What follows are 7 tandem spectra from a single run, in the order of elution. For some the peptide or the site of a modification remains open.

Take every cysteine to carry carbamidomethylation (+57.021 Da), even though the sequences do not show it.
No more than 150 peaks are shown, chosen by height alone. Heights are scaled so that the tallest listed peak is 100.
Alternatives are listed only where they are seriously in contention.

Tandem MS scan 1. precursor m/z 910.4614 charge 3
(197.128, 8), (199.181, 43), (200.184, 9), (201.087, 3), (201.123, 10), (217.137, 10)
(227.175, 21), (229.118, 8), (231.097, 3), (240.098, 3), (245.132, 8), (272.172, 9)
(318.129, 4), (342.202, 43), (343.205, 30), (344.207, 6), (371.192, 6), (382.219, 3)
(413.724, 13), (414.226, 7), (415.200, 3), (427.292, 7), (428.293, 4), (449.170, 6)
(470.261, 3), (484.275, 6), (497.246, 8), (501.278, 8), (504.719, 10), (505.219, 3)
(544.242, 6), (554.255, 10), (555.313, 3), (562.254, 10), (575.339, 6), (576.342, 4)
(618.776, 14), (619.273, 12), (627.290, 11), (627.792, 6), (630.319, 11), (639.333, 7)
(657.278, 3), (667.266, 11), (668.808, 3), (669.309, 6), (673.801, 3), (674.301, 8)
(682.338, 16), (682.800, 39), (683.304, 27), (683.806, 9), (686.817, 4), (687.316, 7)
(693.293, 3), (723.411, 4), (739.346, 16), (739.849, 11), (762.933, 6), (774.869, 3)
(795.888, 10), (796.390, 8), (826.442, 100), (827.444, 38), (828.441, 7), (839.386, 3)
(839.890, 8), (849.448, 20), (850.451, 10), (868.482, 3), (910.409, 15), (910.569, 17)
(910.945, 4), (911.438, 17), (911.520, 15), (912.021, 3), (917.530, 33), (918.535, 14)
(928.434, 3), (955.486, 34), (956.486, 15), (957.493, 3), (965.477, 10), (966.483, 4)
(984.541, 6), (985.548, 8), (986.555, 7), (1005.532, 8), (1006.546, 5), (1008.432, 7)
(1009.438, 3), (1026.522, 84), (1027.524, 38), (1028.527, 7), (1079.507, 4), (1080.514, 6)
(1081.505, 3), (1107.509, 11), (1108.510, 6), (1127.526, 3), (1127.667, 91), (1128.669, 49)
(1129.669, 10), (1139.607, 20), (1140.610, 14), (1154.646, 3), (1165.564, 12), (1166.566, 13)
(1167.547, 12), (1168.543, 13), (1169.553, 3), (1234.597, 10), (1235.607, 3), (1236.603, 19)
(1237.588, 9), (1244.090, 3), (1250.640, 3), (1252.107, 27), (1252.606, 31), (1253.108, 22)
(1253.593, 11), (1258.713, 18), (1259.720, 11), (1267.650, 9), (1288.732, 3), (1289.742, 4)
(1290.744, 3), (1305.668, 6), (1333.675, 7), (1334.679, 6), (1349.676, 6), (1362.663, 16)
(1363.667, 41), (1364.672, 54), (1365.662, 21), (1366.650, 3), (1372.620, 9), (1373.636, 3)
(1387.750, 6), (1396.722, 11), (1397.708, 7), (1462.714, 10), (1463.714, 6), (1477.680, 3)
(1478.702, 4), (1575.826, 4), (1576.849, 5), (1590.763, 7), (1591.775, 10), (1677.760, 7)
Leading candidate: LIPQRN(+0.98)CFGFVEQIAEPVEQTPR, probability 0.90; alternatively LIPQ(+0.98)RNCFGFVEQIAEPVEQTPR, probability 0.10
Localization is not certain.
Mods: deamidation on N6; Precursor error: -0.7 ppm; Protein's organism: Synechocystis sp.; Observed mass: 2728.362 Da
Ions assigned, taking the likeliest candidate: 826.442 -> y7 | 1026.522 -> y9 | 199.181 -> a2 | 1027.524 -> y9 isotope | 827.444 -> y7 isotope | 955.486 -> y8 | 1252.606 -> y21²⁺ isotope | 1252.107 -> y21²⁺ | 1253.108 -> y21²⁺ 2nd isotope | 227.175 -> b2 | 1139.607 -> y10 | 956.486 -> y8 isotope | 1140.610 -> y10 isotope | 413.724 -> y7²⁺ | 630.319 -> y5 | 1234.597 -> b10 | 1462.714 -> b12 | 1591.775 -> b13 isotope | 795.888 -> b13²⁺ | 272.172 -> y2 | 200.184 -> a2 isotope | 497.246 -> internal PQRN(+0.98) | 796.390 -> b13²⁺ isotope | 501.278 -> y4 | 1333.675 -> b11 | 1590.763 -> b13 | 1028.527 -> y9 2nd isotope | 828.441 -> y7 2nd isotope | 414.226 -> y7²⁺ isotope | 1334.679 -> b11 isotope | 371.192 -> internal EQI | 1463.714 -> b12 isotope | 723.411 -> b6 | 382.219 -> internal PQR | 657.278 -> internal PQRN(+0.98)C | 470.261 -> internal VEQI | 1235.607 -> b10 isotope | 957.493 -> y8 2nd isotope | 1250.640 -> y11-NH3

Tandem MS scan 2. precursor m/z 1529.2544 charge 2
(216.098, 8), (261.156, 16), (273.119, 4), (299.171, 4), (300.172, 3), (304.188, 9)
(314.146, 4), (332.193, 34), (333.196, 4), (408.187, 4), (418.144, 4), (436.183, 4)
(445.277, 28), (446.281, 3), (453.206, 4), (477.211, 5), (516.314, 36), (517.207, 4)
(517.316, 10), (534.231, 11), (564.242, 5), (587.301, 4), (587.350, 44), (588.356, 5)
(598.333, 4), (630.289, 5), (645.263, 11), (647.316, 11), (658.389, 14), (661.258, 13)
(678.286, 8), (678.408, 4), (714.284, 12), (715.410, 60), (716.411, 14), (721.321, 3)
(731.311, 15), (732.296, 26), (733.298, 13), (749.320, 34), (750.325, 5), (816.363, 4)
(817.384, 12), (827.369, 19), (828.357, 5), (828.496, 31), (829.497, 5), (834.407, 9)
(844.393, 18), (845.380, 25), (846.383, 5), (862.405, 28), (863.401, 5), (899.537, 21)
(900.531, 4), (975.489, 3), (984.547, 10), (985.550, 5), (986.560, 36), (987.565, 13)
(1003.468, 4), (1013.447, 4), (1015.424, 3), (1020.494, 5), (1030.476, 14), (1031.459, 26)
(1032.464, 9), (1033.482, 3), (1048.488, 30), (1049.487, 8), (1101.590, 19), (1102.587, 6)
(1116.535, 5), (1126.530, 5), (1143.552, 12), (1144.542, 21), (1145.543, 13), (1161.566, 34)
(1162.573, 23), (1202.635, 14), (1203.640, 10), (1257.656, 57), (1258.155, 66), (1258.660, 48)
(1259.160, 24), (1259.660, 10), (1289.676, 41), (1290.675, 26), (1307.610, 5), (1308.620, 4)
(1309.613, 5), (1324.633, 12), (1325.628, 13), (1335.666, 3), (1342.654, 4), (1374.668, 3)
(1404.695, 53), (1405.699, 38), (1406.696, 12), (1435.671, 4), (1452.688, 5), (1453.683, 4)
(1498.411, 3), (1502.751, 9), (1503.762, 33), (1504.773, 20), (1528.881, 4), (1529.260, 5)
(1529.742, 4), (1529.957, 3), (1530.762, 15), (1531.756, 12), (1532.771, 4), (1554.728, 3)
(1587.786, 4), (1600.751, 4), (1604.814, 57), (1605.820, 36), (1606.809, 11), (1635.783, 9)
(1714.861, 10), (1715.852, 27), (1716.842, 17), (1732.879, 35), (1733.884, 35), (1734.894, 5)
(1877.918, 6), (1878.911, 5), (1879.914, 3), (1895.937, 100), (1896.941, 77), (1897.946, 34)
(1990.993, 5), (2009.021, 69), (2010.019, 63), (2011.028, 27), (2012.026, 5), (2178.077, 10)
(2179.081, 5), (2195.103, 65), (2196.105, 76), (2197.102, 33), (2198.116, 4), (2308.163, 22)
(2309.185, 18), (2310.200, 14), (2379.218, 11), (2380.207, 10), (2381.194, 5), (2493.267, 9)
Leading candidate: SQGYQNALWLYQTVDSTDSALGAAALANK isolated at M+1, probability 0.99
Mods: none; Protein's organism: Synechocystis sp.; Observed mass: 3056.494 Da (M+1 peak)
Ions assigned: 1895.937 -> y19 | 1896.941 -> y19 isotope | 2196.105 -> y21 isotope | 2009.021 -> y20 | 2195.103 -> y21 | 2010.019 -> y20 isotope | 715.410 -> y8 | 1604.814 -> y17 | 1404.695 -> y15 | 587.350 -> y6 | 1289.676 -> y14 | 1405.699 -> y15 isotope | 516.314 -> y5 | 1605.820 -> y17 isotope | 986.560 -> y11 | 1732.879 -> y18 | 1733.884 -> y18 isotope | 749.320 -> b7 | 332.193 -> y3 | 1161.566 -> b10 | 1897.946 -> y19 2nd isotope | 2197.102 -> y21 2nd isotope | 1503.762 -> y16 | 828.496 -> y9 | 1048.488 -> b9 | 862.405 -> b8 | 445.277 -> y4 | 2011.028 -> y20 2nd isotope | 1715.852 -> y18-NH3 | 1290.675 -> y14 isotope | 1031.459 -> b9-NH3 | 732.296 -> b7-NH3 | 845.380 -> b8-NH3 | 1162.573 -> b10 isotope | 2308.163 -> y22 | 899.537 -> y10 | 1144.542 -> b10-NH3 | 1504.773 -> y16 isotope | 1101.590 -> y12 | 844.393 -> b8-H2O | 2309.185 -> y22 isotope | 1716.842 -> y18-NH3 isotope | 261.156 -> y2 | 731.311 -> b7-H2O | 2310.200 -> y22 2nd isotope | 1202.635 -> y13 | 716.411 -> y8 isotope | 658.389 -> y7 | 1030.476 -> b9-H2O | 987.565 -> y11 isotope | 661.258 -> b6-NH3 | 733.298 -> b7-NH3 isotope | 1145.543 -> b10-NH3 isotope | 1325.628 -> b11 isotope | 1143.552 -> b10-H2O | 1324.633 -> b11 | 1406.696 -> y15 2nd isotope | 2379.218 -> y23 | 1714.861 -> y18-H2O | 2178.077 -> y21-NH3 | 1203.640 -> y13 isotope | 2380.207 -> y23 isotope | 517.316 -> y5 isotope | 1635.783 -> b14-NH3 | 2493.267 -> y24 | 834.407 -> a8 | 1032.464 -> b9-NH3 isotope | 678.286 -> b6 | 1049.487 -> b9 isotope | 216.098 -> b2 | 1102.587 -> y12 isotope | 1877.918 -> y19-H2O | 1307.610 -> b11-NH3 | 750.325 -> b7 isotope | 863.401 -> b8 isotope | 564.242 -> b5 | 2012.026 -> y20 3rd isotope | 1734.894 -> y18 2nd isotope | 2381.194 -> y23 2nd isotope | 2179.081 -> y21-NH3 isotope | 477.211 -> internal QGYQ | 1990.993 -> y20-H2O | 1452.688 -> b12 | 1878.911 -> y19-H2O isotope | 588.356 -> y6 isotope | 846.383 -> b8-NH3 isotope | 1020.494 -> a9 | 829.497 -> y9 isotope | 1309.613 -> b11-NH3 2nd isotope | 1435.671 -> b12-NH3 | 299.171 -> internal NAL | 333.196 -> y3 isotope | 408.187 -> a4 | 436.183 -> b4 | 1453.683 -> b12 isotope | 2198.116 -> y21 3rd isotope | 1308.620 -> b11-NH3 isotope | 273.119 -> b3 | 314.146 -> internal QNA | 1587.786 -> y17-NH3 | 300.172 -> internal LW | 446.281 -> y4 isotope | 1879.914 -> y19-H2O 2nd isotope

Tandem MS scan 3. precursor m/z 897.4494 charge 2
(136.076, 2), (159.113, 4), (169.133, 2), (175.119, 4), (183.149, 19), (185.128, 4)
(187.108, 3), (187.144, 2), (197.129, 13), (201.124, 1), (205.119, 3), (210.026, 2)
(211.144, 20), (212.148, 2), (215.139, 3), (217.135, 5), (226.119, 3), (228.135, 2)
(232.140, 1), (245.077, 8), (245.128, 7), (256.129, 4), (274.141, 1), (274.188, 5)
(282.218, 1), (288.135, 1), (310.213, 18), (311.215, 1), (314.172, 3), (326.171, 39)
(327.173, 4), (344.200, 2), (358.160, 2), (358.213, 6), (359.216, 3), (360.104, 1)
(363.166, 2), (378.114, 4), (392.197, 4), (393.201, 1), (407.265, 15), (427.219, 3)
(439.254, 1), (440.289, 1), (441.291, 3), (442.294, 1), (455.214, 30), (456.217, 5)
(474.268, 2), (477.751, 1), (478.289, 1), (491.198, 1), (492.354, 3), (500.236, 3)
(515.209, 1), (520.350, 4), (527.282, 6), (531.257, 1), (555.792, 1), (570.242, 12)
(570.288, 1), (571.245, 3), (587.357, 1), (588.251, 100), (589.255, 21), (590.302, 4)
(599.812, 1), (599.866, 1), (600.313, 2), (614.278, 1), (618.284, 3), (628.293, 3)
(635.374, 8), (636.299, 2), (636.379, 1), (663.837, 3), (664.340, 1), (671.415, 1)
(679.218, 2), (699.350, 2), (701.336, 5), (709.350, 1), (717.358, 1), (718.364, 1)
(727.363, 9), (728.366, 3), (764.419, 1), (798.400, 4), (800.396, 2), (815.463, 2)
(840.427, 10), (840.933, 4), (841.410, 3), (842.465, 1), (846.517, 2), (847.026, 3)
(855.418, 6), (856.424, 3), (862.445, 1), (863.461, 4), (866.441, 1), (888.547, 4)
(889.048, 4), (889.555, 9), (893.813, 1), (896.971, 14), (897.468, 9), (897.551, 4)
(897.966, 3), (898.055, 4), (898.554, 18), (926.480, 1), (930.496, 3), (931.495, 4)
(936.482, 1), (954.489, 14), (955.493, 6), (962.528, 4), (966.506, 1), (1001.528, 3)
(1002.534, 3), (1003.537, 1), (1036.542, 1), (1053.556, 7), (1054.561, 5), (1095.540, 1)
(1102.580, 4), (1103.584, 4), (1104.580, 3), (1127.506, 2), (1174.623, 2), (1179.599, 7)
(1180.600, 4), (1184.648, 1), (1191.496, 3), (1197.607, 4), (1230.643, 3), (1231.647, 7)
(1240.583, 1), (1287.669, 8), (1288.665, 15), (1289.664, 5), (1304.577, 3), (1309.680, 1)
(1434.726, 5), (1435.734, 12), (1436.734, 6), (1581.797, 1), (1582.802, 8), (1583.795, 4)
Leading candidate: LAEADQVAGVVGSFASSVS, probability 0.90
Mods: none; Precursor error: -0.0 ppm; Protein's organism: Synechocystis sp.; Observed mass: 1792.884 Da
Ions assigned: 954.489 -> b10 | 727.363 -> b7 | 1053.556 -> b11 | 1179.599 -> b13-H2O | 955.493 -> b10 isotope | 855.418 -> b9 | 1054.561 -> b11 isotope | 185.128 -> b2 | 798.400 -> b8 | 1180.600 -> b13-H2O isotope | 1197.607 -> b13 | 205.119 -> y2 | 187.108 -> y2-H2O | 856.424 -> b9 isotope | 628.293 -> b6 | 728.366 -> b7 isotope | 500.236 -> b5 | 314.172 -> b3 | 936.482 -> b10-H2O | 274.141 -> y3-H2O | 709.350 -> b7-H2O

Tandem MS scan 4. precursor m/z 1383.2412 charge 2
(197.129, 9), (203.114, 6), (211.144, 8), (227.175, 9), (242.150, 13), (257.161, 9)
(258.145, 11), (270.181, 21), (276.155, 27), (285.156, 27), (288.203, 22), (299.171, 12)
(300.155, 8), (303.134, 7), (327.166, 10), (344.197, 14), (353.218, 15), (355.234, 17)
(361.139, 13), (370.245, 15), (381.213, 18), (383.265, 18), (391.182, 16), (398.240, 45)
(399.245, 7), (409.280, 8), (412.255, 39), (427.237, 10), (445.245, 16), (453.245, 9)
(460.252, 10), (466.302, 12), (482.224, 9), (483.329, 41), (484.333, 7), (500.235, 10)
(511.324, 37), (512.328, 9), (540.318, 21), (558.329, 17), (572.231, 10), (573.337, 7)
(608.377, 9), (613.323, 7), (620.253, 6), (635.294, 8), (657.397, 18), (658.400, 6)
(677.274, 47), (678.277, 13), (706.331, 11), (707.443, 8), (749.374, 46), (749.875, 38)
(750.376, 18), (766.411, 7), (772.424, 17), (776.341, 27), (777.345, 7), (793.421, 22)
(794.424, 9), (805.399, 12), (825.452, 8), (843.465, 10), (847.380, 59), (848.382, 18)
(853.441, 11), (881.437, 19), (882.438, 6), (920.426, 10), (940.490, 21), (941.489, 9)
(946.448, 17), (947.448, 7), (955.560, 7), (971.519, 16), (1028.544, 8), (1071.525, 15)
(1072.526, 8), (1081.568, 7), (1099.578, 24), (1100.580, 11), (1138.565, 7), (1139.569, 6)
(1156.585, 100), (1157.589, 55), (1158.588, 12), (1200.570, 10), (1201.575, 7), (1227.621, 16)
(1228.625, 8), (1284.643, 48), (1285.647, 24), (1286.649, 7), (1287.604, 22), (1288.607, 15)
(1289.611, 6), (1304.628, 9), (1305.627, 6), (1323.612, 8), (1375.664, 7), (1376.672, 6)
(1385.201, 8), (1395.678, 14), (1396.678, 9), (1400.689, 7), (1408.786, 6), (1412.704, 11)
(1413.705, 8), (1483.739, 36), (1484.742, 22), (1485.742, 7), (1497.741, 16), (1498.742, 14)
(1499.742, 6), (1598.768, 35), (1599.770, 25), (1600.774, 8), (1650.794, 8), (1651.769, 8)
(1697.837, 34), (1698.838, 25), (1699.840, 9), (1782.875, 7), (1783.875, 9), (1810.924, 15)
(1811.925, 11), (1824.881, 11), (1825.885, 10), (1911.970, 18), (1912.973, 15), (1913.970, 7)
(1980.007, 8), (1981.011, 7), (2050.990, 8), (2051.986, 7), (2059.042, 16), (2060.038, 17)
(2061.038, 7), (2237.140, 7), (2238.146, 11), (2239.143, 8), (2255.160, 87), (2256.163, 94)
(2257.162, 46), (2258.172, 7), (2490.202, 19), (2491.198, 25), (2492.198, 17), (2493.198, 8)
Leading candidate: ILQGVPVFTIVDAQGAPLVAVGNDN(+0.98)EK, probability 0.99
Mods: deamidation on N25; Precursor error: +1.1 ppm; Protein's organism: Synechocystis sp.; Observed mass: 2764.468 Da
Ions assigned: 1156.585 -> y11 | 2256.163 -> y22 isotope | 2255.160 -> y22 | 847.380 -> y8 | 1157.589 -> y11 isotope | 1284.643 -> y13 | 677.274 -> y6 | 2257.162 -> y22 2nd isotope | 398.240 -> internal LQGV | 483.329 -> a5 | 412.255 -> b4 | 511.324 -> b5 | 1483.739 -> y15 | 1598.768 -> y16 | 1697.837 -> y17 | 776.341 -> y7 | 276.155 -> y2 | 285.156 -> internal QGV | 1599.770 -> y16 isotope | 1698.838 -> y17 isotope | 1285.647 -> y13 isotope | 1484.742 -> y15 isotope | 270.181 -> internal VAV | 657.397 -> internal PVFTIV | 383.265 -> internal LVAV | 848.382 -> y8 isotope | 1911.970 -> y19 | 355.234 -> b3 | 558.329 -> internal PVFTI | 946.448 -> y9 | 2060.038 -> y20 isotope | 2059.042 -> y20 | 391.182 -> y3 | 1227.621 -> y12 | 445.245 -> internal PVFT | 353.218 -> internal GVPV | 1810.924 -> y18 | 1912.973 -> y19 isotope | 1395.678 -> y14-NH3 | 344.197 -> internal PVF | 242.150 -> internal LQ | 678.277 -> y6 isotope | 1158.588 -> y11 2nd isotope | 299.171 -> internal LQG | 258.145 -> y2-H2O | 2238.146 -> y22-NH3 | 1412.704 -> y14 | 1811.925 -> y18 isotope | 608.377 -> b6 | 1699.840 -> y17 2nd isotope | 197.129 -> internal VP | 512.328 -> b5 isotope | 227.175 -> b2 | 1396.678 -> y14-NH3 isotope | 1600.774 -> y16 2nd isotope | 211.144 -> internal PL | 707.443 -> b7 | 1228.625 -> y12 isotope | 2239.143 -> y22-NH3 isotope | 1413.705 -> y14 isotope | 2258.172 -> y22 3rd isotope | 1485.742 -> y15 2nd isotope | 484.333 -> a5 isotope | 2237.140 -> y22-H2O | 1286.649 -> y13 2nd isotope | 1913.970 -> y19 2nd isotope | 777.345 -> y7 isotope | 2061.038 -> y20 2nd isotope | 1138.565 -> y11-H2O | 399.245 -> internal LQGV isotope | 955.560 -> b9 | 947.448 -> y9 isotope | 658.400 -> internal PVFTIV isotope | 1139.569 -> y11-H2O isotope | 620.253 -> y5

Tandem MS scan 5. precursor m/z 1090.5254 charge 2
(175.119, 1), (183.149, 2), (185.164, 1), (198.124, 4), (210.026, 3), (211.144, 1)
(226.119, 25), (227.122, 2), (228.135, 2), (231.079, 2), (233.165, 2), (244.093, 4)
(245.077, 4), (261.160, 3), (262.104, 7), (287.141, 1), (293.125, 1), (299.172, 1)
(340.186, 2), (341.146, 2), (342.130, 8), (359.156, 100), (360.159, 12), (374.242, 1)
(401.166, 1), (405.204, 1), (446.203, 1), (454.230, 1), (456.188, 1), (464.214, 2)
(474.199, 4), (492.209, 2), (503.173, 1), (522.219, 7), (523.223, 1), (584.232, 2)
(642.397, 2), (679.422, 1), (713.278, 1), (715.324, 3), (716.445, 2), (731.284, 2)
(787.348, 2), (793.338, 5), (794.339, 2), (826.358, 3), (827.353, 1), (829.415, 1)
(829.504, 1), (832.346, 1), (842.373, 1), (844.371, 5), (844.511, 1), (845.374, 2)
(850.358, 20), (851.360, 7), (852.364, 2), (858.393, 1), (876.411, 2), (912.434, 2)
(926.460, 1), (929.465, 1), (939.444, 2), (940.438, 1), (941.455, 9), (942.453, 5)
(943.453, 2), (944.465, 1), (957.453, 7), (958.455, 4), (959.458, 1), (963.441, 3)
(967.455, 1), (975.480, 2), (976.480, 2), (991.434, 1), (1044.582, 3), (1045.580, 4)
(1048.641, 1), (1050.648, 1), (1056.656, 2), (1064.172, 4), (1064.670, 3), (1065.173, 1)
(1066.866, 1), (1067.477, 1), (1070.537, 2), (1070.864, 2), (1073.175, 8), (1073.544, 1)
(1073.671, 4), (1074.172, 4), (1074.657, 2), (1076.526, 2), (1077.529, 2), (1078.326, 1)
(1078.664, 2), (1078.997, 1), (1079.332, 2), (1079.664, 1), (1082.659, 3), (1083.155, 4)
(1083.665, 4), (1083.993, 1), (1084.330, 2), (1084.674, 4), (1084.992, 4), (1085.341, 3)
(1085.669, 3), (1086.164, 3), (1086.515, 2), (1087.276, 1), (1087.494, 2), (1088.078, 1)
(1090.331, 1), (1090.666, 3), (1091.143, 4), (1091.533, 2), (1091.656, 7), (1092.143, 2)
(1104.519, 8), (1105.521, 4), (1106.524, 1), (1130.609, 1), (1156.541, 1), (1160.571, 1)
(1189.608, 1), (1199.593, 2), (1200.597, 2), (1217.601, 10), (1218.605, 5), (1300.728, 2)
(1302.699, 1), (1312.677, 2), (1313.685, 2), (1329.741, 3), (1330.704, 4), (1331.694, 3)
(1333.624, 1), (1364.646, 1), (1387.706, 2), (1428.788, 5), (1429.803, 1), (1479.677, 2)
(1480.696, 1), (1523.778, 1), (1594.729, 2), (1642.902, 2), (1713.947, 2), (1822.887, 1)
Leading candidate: FLIGN(+0.98)DSQVELIGPSSYPQD, probability 0.70; alternatively FLIGNDSQ(+0.98)VELIGPSSYPQD, probability 0.20
Localization is not certain.
Protein's organism: Synechocystis sp.; Observed mass: 2179.036 Da
Ions assigned, taking the likeliest candidate: 359.156 -> y3 | 226.119 -> internal PQ | 850.358 -> y8 | 360.159 -> y3 isotope | 1217.601 -> b11 | 342.130 -> y3-NH3 | 1104.519 -> b10 | 262.104 -> y2 | 851.360 -> y8 isotope | 522.219 -> y4 | 793.338 -> y7 | 1218.605 -> b11 isotope | 244.093 -> y2-H2O | 198.124 -> internal PQ-CO | 1105.521 -> b10 isotope | 245.077 -> y2-NH3 | 261.160 -> b2 | 963.441 -> y9 | 227.122 -> internal PQ isotope | 975.480 -> b9 | 876.411 -> b8 | 228.135 -> internal QV | 1086.515 -> b10-H2O | 1312.677 -> b12-H2O | 1076.526 -> y10 | 1200.597 -> b11-H2O isotope | 1087.494 -> b10-NH3 | 1387.706 -> b13 | 1199.593 -> b11-H2O | 1313.685 -> b12-H2O isotope | 794.339 -> y7 isotope | 233.165 -> a2 | 976.480 -> b9 isotope | 852.364 -> y8 2nd isotope | 1077.529 -> y10 isotope | 341.146 -> y3-H2O | 374.242 -> b3 | 523.223 -> y4 isotope | 1106.524 -> b10 2nd isotope | 1189.608 -> a11 | 858.393 -> b8-H2O | 401.166 -> internal IGN(+0.98)D | 832.346 -> y8-H2O

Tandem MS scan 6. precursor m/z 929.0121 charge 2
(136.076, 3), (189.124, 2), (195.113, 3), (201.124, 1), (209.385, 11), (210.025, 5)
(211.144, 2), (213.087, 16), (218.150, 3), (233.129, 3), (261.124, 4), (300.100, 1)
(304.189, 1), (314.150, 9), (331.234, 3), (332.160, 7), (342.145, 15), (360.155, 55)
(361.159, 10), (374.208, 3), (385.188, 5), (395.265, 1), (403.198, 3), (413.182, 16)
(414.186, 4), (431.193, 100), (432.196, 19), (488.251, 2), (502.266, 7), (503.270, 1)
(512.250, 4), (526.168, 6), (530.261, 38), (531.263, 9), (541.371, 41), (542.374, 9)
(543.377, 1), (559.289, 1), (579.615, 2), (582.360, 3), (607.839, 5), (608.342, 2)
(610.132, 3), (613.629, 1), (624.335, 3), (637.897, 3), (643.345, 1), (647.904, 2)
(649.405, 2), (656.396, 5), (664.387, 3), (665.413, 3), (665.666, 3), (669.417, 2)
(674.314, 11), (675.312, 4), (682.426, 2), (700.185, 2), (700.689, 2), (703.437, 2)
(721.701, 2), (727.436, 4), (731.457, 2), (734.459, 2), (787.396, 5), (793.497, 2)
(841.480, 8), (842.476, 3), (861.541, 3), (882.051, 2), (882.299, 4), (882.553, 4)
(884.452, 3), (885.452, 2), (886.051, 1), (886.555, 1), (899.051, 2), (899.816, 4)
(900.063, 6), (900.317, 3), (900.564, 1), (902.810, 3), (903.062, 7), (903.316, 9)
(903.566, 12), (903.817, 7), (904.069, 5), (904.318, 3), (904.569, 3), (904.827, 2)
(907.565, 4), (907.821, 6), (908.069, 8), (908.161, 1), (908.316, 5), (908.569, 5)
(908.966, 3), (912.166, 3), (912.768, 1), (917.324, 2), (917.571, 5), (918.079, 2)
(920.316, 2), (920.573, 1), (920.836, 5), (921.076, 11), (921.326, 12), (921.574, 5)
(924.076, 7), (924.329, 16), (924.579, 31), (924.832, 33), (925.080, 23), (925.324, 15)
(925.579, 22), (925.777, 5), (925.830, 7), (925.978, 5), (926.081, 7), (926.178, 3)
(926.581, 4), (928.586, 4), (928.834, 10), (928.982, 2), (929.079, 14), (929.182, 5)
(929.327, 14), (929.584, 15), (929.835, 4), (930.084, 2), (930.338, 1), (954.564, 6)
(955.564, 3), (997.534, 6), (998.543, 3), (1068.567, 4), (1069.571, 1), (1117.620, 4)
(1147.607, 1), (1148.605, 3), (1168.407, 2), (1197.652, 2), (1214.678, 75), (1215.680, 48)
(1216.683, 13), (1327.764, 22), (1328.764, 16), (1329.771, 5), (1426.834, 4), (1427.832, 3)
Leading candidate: (+26.02)-EGFAVLPYINADPLLAK, probability 0.90
Mods: an acetaldehyde adduct on the N-terminus; Precursor error: +0.7 ppm; Protein's organism: Synechocystis sp.; Observed mass: 1856.010 Da
Ions assigned: 431.193 -> b4 | 1214.678 -> y11 | 360.155 -> b3 | 1215.680 -> y11 isotope | 541.371 -> y5 | 530.261 -> b5 | 1327.764 -> y12 | 432.196 -> b4 isotope | 213.087 -> b2 | 413.182 -> b4-H2O | 1328.764 -> y12 isotope | 342.145 -> b3-H2O | 1216.683 -> y11 2nd isotope | 674.314 -> internal PYINAD | 361.159 -> b3 isotope | 531.263 -> b5 isotope | 542.374 -> y5 isotope | 841.480 -> y8 | 502.266 -> a5 | 332.160 -> a3 | 954.564 -> y9 | 656.396 -> y6 | 607.839 -> y11²⁺ | 1329.771 -> y12 2nd isotope | 727.436 -> y7 | 261.124 -> internal PY | 675.312 -> internal PYINAD isotope | 512.250 -> b5-H2O | 1117.620 -> y10 | 414.186 -> b4-H2O isotope | 1426.834 -> y13 | 331.234 -> y3 | 218.150 -> y2 | 1427.832 -> y13 isotope | 842.476 -> y8 isotope | 955.564 -> y9 isotope | 664.387 -> y12²⁺ | 403.198 -> a4 | 233.129 -> internal PY-CO | 374.208 -> internal LPY | 136.076 -> imm(Y) | 1197.652 -> y11-NH3 | 211.144 -> internal LP | 608.342 -> y11²⁺ isotope | 488.251 -> internal PYIN | 643.345 -> b6 | 201.124 -> y2-NH3 | 543.377 -> y5 2nd isotope | 559.289 -> internal PYINA | 503.270 -> a5 isotope | 395.265 -> internal PLLA

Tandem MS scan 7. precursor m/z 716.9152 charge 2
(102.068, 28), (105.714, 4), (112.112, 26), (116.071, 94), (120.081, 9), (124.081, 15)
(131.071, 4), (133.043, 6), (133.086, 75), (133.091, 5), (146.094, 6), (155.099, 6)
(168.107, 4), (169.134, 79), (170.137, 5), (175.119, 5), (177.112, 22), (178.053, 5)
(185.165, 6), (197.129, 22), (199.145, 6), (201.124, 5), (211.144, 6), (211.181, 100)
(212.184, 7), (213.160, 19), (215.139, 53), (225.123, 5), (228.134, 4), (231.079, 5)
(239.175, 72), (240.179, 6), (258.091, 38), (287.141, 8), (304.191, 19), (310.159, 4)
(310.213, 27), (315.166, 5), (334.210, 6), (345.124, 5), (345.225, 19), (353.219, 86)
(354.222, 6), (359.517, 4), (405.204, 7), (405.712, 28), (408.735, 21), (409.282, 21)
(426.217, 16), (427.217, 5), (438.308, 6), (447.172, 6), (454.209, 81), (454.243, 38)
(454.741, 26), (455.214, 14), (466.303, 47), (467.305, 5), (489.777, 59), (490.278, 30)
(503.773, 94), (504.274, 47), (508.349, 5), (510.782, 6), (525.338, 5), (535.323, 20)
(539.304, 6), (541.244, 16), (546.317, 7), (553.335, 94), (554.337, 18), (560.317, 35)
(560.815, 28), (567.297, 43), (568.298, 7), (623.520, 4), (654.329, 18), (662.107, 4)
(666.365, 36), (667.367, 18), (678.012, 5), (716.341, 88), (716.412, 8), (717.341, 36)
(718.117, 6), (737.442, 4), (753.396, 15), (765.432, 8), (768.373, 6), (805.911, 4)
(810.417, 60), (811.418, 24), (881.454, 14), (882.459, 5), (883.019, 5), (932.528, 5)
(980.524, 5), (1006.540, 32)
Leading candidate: (+26.02)-VINLSPCPVLVVP, probability 0.85
Mods: an acetaldehyde adduct on the N-terminus; Precursor error: -0.1 ppm; Protein's organism: Synechocystis sp.; Observed mass: 1431.816 Da
Ions assigned: 211.181 -> a2 | 553.335 -> b5 | 116.071 -> y1 | 353.219 -> b3 | 454.209 -> internal PCPV | 239.175 -> b2 | 810.417 -> b7 | 215.139 -> y2 | 466.303 -> b4 | 567.297 -> internal PCPVL | 666.365 -> internal PCPVLV | 1006.540 -> b9 | 310.213 -> internal PVL | 811.418 -> b7 isotope | 197.129 -> y2-H2O | 409.282 -> y4-H2O | 535.323 -> b5-H2O | 554.337 -> b5 isotope | 667.367 -> internal PCPVLV isotope | 455.214 -> internal PCPV isotope | 212.184 -> a2 isotope | 568.298 -> internal PCPVL isotope | 438.308 -> a4 | 354.222 -> b3 isotope | 133.043 -> imm(C(cam)) | 240.179 -> b2 isotope | 467.305 -> b4 isotope | 315.166 -> internal NLS | 508.349 -> internal PVLVV | 525.338 -> a5 | 345.124 -> internal SPC

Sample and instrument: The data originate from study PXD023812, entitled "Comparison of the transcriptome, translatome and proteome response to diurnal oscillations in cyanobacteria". The sample material stems from Synechocystis sp. PCC 6803 substr. GT-I. Recorded for this sample: strain: PCC 6803 substrain GT-I; material: cells; medium: BG-11; setting: turbidostat photobioreactor, artificial day-night light regime, 7% CO2. The digestion used trypsin. Peptides were fragmented with HCD and the spectra were recorded on Q Exactive HF.